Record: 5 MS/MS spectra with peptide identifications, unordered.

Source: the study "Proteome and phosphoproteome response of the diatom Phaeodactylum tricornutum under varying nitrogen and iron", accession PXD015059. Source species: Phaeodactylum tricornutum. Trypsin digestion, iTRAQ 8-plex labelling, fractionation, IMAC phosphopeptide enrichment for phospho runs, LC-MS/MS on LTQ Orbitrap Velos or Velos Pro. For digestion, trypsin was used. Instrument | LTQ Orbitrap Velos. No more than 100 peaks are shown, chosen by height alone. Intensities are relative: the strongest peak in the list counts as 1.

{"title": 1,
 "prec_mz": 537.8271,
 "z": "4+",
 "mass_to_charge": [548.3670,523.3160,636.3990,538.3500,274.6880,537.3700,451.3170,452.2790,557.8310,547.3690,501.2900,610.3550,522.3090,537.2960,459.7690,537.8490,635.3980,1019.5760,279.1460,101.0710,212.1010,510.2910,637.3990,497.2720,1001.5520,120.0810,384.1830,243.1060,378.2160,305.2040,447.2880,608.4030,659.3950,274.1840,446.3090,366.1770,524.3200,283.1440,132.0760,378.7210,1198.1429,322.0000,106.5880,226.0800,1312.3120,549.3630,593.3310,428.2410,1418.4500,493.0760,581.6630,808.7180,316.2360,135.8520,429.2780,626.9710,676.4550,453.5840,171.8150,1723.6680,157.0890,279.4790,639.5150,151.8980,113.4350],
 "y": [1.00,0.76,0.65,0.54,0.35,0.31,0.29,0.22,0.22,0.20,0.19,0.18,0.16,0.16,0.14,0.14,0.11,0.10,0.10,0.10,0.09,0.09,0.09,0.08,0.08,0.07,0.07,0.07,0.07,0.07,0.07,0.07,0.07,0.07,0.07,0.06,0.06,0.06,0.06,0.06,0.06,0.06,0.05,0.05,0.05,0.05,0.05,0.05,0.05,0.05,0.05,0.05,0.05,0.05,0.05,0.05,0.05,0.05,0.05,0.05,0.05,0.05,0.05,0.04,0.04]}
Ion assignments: imm Q (101.0710) | int. PN (212.1010) | int. NQ (243.1060) | y2^2+ (274.6880) | int. PNAT (384.1830) | y1 (451.3170) | b1 (452.2790) | int. PNATI (497.2720) | b2 (523.3160) | b2 isotope (524.3200) | y2 (548.3670) | a3 (608.4030) | int. PNATIL (610.3550) | b3 (636.3990) | b3 isotope (637.3990) | y3-NH3 (659.3950) | b7 (1019.5760)
Best candidate: (+304.21)-FALPNATILLNQPK(+304.21)
Confidence: fairly confident, 90%
Precursor error: -6.3 ppm; Share of listed intensity explained: 50%; From protein: ATP-dependent Clp protease proteolytic subunit (PTTT1_LOCUS45528, A0A8J9TC99); Precursor neutral mass: 2147.279 Da; Stretches of unproven order: P4-T7, I8-Q12

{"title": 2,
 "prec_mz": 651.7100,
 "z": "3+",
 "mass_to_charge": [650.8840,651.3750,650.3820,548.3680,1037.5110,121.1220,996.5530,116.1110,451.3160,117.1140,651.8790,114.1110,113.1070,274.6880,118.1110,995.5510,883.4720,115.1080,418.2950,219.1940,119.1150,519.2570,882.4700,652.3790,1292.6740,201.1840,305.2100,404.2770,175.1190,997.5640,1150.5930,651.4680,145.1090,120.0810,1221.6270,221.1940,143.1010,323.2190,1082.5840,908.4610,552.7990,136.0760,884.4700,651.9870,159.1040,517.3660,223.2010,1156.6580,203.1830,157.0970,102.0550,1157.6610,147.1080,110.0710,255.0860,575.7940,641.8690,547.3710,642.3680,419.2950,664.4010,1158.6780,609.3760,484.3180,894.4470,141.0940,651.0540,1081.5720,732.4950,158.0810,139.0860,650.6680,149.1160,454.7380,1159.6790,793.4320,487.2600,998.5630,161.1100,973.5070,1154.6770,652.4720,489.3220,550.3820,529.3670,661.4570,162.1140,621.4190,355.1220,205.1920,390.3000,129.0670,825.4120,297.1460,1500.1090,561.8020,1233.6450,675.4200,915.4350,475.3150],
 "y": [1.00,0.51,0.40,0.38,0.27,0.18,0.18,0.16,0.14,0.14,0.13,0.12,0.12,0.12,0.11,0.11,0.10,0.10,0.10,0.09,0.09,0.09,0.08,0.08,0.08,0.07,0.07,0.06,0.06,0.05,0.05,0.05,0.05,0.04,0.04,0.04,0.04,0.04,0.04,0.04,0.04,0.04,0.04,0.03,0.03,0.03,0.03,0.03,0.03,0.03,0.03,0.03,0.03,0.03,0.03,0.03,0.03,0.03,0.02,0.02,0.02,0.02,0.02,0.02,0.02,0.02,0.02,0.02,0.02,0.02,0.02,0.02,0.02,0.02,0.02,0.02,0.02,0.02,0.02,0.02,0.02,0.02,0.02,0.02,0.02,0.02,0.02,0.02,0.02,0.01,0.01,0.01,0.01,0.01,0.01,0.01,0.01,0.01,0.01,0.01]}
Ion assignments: imm E (102.0550) | reporter ion (113.1070) | reporter ion (114.1110) | reporter ion (115.1080) | reporter ion (116.1110) | reporter ion (117.1140) | reporter ion (118.1110) | reporter ion (119.1150) | reporter ion (121.1220) | imm Y (136.0760) | intact tag (305.2100) | b1 (404.2770) | y1 (451.3160) | y2 (550.3820) | y3 (621.4190) | b3 (664.4010) | b5 (894.4470)
Best candidate: (+304.21)-VYPDDPIEVAVK(+304.21)
Confidence: fairly confident, 90%
Precursor error: +0.1 ppm; Share of listed intensity explained: 21%; From protein: Uncharacterized protein (PHATRDRAFT_41522, B7GEF9); Precursor neutral mass: 1952.108 Da; Stretches of unproven order: Y2-P3, P6-V9

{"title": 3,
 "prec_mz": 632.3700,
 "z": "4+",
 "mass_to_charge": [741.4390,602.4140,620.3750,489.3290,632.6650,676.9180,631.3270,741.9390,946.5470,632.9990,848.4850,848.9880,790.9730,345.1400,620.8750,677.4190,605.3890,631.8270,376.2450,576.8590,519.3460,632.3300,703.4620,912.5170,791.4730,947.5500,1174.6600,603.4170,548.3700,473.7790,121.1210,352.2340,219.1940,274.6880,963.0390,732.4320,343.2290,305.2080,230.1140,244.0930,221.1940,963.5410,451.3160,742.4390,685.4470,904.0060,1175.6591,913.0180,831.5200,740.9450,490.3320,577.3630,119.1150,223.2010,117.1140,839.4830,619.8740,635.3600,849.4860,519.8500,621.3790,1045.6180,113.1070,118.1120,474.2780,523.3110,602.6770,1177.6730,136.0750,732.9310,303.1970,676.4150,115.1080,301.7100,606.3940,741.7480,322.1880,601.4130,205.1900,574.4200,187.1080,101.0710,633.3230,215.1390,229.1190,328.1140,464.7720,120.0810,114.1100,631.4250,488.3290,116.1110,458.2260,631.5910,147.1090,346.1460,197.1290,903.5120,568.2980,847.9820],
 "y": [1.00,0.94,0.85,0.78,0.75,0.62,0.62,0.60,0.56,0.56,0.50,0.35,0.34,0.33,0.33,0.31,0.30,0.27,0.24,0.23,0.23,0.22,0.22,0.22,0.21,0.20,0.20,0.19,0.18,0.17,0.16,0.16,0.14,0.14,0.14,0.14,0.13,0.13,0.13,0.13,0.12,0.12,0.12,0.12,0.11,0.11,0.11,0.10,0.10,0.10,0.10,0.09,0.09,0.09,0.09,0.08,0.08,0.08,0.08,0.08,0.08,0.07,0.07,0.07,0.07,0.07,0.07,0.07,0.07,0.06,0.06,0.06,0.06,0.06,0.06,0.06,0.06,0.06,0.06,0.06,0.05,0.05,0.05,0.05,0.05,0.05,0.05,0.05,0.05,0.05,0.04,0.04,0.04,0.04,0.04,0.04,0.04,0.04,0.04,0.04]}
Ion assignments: imm Q (101.0710) | reporter ion (113.1070) | reporter ion (114.1100) | reporter ion (115.1080) | reporter ion (116.1110) | reporter ion (117.1140) | reporter ion (118.1120) | reporter ion (119.1150) | reporter ion (121.1210) | int. IT-H2O (197.1290) | int. IT (215.1390) | int. VE (229.1190) | int. TQ (230.1140) | int. QD (244.0930) | y2^2+ (274.6880) | y3^2+ (303.1970) | int. TQD (345.1400) | int. TQD isotope (346.1460) | b1 (376.2450) | y1 (451.3160) | b2 (489.3290) | b2 isotope (490.3320) | y4^2+ (519.3460) | y4^2+ isotope (519.8500) | y2 (548.3700) | a3 (574.4200) | y5^2+ (576.8590) | y5^2+ isotope (577.3630) | b3 (602.4140) | b3 isotope (603.4170) | y3 (605.3890) | y3 isotope (606.3940) | y6^2+ (620.3750) | y6^2+ isotope (620.8750) | y6^2+ 2nd isotope (621.3790) | int. SDK(+304.21) (635.3600) | y7^2+ (676.9180) | y7^2+ isotope (677.4190) | b4-H2O (685.4470) | b4 (703.4620) | y8-H2O^2+ (732.4320) | y8-H2O^2+ isotope (732.9310) | y8^2+ (741.4390) | y8^2+ isotope (741.9390) | y8^2+ 2nd isotope (742.4390) | y9^2+ (790.9730) | y9^2+ isotope (791.4730) | b5 (831.5200) | y10-H2O^2+ (839.4830) | y10^2+ (848.4850) | y10^2+ isotope (848.9880) | y10^2+ 2nd isotope (849.4860) | y11-H2O^2+ (903.5120) | y11-NH3^2+ (904.0060) | y11^2+ (912.5170) | y11^2+ isotope (913.0180) | b6 (946.5470) | b6 isotope (947.5500) | y12^2+ (963.0390) | y12^2+ isotope (963.5410) | b7 (1045.6180) | b8 (1174.6600) | b8 isotope (1175.6591)
Best candidate: (+304.21)-ALITQDVEISDK(+304.21)GPK(+304.21)
Confidence: fairly confident, 90%
Precursor error: -12.8 ppm; Share of listed intensity explained: 74%; From protein: FAD/NAD(P)-binding domain-containing protein (PTTT1_LOCUS10684, A0A8J9TGN5); Precursor neutral mass: 2525.451 Da; Stretches of unproven order: none

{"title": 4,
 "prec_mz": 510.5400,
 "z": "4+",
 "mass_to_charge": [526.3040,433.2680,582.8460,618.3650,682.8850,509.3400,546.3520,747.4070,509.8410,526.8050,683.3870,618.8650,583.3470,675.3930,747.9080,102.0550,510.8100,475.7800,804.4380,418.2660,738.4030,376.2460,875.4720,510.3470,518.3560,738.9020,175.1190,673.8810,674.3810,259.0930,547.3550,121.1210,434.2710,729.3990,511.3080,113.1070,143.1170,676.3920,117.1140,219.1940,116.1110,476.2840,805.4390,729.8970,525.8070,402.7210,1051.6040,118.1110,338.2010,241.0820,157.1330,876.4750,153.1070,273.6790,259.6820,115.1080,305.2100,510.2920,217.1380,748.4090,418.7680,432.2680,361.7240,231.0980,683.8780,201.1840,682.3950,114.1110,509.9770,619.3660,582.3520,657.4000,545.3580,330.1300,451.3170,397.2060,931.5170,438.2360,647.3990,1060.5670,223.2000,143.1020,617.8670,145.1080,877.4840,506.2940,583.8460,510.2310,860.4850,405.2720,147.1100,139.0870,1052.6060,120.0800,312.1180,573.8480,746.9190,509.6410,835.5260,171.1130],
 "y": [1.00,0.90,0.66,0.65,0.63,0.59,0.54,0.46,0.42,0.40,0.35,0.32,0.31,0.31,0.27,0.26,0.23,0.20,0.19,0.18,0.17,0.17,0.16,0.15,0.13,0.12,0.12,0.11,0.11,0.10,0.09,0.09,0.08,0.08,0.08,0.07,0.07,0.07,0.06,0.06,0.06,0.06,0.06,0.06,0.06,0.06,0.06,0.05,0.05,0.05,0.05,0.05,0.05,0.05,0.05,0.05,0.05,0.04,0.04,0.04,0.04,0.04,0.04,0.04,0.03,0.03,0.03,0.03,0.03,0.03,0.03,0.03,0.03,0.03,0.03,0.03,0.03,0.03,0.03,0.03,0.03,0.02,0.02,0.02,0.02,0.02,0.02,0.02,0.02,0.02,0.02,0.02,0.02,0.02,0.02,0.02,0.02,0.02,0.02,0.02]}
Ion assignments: imm E (102.0550) | reporter ion (113.1070) | reporter ion (114.1110) | reporter ion (115.1080) | reporter ion (116.1110) | reporter ion (117.1140) | reporter ion (118.1110) | reporter ion (121.1210) | int. GI-CO (143.1170) | int. GI (171.1130) | y1 (175.1190) | int. EE-CO (231.0980) | int. EE-H2O (241.0820) | int. EE (259.0930) | intact tag (305.2100) | int. EEA-H2O (312.1180) | int. EEA (330.1300) | y3^2+ (361.7240) | b1 (376.2460) | a2 (405.2720) | y4^2+ (418.2660) | y4^2+ isotope (418.7680) | b2 (433.2680) | b2 isotope (434.2710) | y5^2+ (475.7800) | y5^2+ isotope (476.2840) | a3 (518.3560) | y6^2+ (526.3040) | y6^2+ isotope (526.8050) | b3 (546.3520) | b3 isotope (547.3550) | y7-H2O^2+ (573.8480) | y7^2+ (582.8460) | y7^2+ isotope (583.3470) | y7^2+ 2nd isotope (583.8460) | y8^2+ (618.3650) | y8^2+ isotope (618.8650) | y8^2+ 2nd isotope (619.3660) | a4 (647.3990) | y9-H2O^2+ (673.8810) | y9-H2O^2+ isotope (674.3810) | b4 (675.3930) | b4 isotope (676.3920) | y9^2+ (682.8850) | y9^2+ isotope (683.3870) | y10-H2O^2+ (738.4030) | y10-H2O^2+ isotope (738.9020) | y10^2+ (747.4070) | y10^2+ isotope (747.9080) | y10^2+ 2nd isotope (748.4090) | b5 (804.4380) | b5 isotope (805.4390) | y4 (835.5260) | b6 (875.4720) | b6 isotope (876.4750) | b6 2nd isotope (877.4840) | y6 (1051.6040) | y6 isotope (1052.6060)
Best candidate: (+304.21)-AGIEEAITDLK(+304.21)DR
Confidence: fairly confident, 90%
Precursor error: -10.3 ppm; Share of listed intensity explained: 79%; From protein: Histone linker H1 (H1, B7FX66); Precursor neutral mass: 2038.131 Da; Stretches of unproven order: K11-D12

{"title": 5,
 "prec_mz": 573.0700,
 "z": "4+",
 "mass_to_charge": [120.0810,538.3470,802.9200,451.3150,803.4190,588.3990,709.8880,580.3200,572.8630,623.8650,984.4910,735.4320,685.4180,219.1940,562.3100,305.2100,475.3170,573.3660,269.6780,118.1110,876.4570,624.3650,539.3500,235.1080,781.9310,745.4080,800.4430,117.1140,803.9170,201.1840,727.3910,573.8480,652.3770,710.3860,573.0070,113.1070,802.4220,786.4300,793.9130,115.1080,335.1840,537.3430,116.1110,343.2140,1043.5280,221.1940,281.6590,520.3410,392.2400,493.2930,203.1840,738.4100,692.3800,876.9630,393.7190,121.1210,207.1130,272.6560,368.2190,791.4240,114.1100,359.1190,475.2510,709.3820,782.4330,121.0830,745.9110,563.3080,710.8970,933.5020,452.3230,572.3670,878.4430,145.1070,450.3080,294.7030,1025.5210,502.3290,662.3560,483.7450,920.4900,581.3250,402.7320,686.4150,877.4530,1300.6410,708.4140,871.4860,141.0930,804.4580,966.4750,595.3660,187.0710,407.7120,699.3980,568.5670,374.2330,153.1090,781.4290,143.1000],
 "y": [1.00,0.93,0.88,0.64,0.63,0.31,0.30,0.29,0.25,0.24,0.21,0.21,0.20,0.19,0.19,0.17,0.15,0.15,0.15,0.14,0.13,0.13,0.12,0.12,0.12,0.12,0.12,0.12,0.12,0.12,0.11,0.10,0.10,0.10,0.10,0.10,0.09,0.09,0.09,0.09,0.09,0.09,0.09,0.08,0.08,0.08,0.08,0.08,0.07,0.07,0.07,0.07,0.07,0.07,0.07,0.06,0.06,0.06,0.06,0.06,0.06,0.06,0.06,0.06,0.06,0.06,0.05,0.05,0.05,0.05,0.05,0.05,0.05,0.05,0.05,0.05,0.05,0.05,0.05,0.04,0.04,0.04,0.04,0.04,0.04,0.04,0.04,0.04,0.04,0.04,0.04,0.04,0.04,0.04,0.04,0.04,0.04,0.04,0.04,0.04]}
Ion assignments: reporter ion (113.1070) | reporter ion (114.1100) | reporter ion (115.1080) | reporter ion (116.1110) | reporter ion (117.1140) | reporter ion (118.1110) | reporter ion (121.1210) | int. DA (187.0710) | int. SF-CO (207.1130) | int. SF (235.1080) | y2^2+ (269.6780) | intact tag (305.2100) | y3^2+ (343.2140) | int. GDAD (359.1190) | b1 (392.2400) | y1 (451.3150) | b2 (493.2930) | y2-H2O (520.3410) | y2 (538.3470) | y2 isotope (539.3500) | b3-H2O (562.3100) | b3-H2O isotope (563.3080) | precursor-H2O^4+ (568.5670) | b3 (580.3200) | b3 isotope (581.3250) | b6^2+ (623.8650) | b6^2+ isotope (624.3650) | b7^2+ (652.3770) | y3 (685.4180) | y3 isotope (686.4150) | a4 (699.3980) | b4-H2O (709.3820) | b8^2+ (709.8880) | b8^2+ isotope (710.3860) | b4 (727.3910) | y8^2+ (738.4100) | b9^2+ (745.4080) | b9^2+ isotope (745.9110) | y9^2+ (781.9310) | y4-H2O (782.4330) | b10-H2O^2+ (793.9130) | y4 (800.4430) | b10^2+ (802.9200) | b10^2+ isotope (803.4190) | b10^2+ 2nd isotope (803.9170) | y5 (871.4860) | b11^2+ (876.4570) | b11^2+ isotope (876.9630) | y7-H2O (1025.5210) | y7 (1043.5280)
Best candidate: (+304.21)-STSFSK(+304.21)GDADFSK(+304.21)
Confidence: confident, 99%
Precursor error: +4.0 ppm; Share of listed intensity explained: 61%; From protein: Uncharacterized protein (PTTT1_LOCUS39312, A0A8J9TIT4); Precursor neutral mass: 2288.251 Da; Stretches of unproven order: none